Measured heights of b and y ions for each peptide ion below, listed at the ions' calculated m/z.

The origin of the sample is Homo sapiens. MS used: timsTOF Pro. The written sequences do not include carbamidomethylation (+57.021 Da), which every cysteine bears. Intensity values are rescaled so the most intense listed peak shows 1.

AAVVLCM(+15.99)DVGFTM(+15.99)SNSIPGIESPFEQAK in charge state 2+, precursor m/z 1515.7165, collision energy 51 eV
341.218   0.42 = b4
761.368   1.00 = b7
935.447   0.42 = y8
975.464   0.71 = b9
1105.552   0.35 = y10
1202.605   0.37 = y11
1516.764   0.34 = y14

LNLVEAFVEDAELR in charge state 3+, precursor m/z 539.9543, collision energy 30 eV
288.203   0.75 = y2
440.287   1.00 = b4
488.283   0.94 = y4
603.310   0.85 = y5
640.366   0.65 = b6
732.352   0.59 = y6
787.435   0.85 = b7
831.421   0.59 = y7
1049.526   0.46 = y9

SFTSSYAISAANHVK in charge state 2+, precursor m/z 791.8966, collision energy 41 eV
235.108   0.59 = b2
336.155   0.90 = b3
383.240   0.44 = y3
423.187   0.57 = b4
497.283   0.75 = y4
510.219   0.64 = b5
568.320   0.65 = y5
639.357   0.55 = y6
673.283   0.22 = b6
726.389   1.00 = y7
744.320   0.14 = b7
839.473   0.70 = y8
857.404   0.08 = b8
910.510   0.95 = y9
944.436   0.15 = b9
1073.574   0.74 = y10
1160.606   0.37 = y11
1247.638   0.18 = y12
1337.612   0.09 = b13
1348.686   0.08 = y13

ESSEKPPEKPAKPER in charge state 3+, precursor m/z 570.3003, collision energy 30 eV
304.162   0.31 = y2
349.203   0.47 = y6^2
401.214   0.26 = y3
413.251   0.38 = y7^2
433.157   0.16 = b4
477.772   0.25 = y8^2
506.751   0.32 = b9^2
526.298   0.35 = y9^2
529.309   0.18 = y4
555.277   0.29 = b10^2
561.251   0.13 = b5
574.825   0.53 = y10^2
600.346   0.52 = y5
638.872   0.19 = y11^2
654.843   0.11 = b12^2
658.304   0.13 = b6
697.399   1.00 = y6
703.370   0.04 = b13^2
703.394   0.11 = y12^2
746.910   0.22 = y13^2
755.357   0.22 = b7
767.891   0.20 = b14^2
790.426   0.16 = y14^2
825.494   0.12 = y7
884.400   0.11 = b8
1012.495   0.03 = b9
1051.589   0.08 = y9

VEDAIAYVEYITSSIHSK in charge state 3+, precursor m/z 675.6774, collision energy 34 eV
344.145   0.26 = b3
571.320   0.32 = y5
599.304   1.00 = b6
632.333   0.48 = y11^2
658.352   0.23 = y6
759.400   0.30 = y7
805.925   0.80 = y14^2
872.484   0.34 = y8
990.478   0.37 = b9
1164.589   0.29 = y10
1263.658   0.27 = y11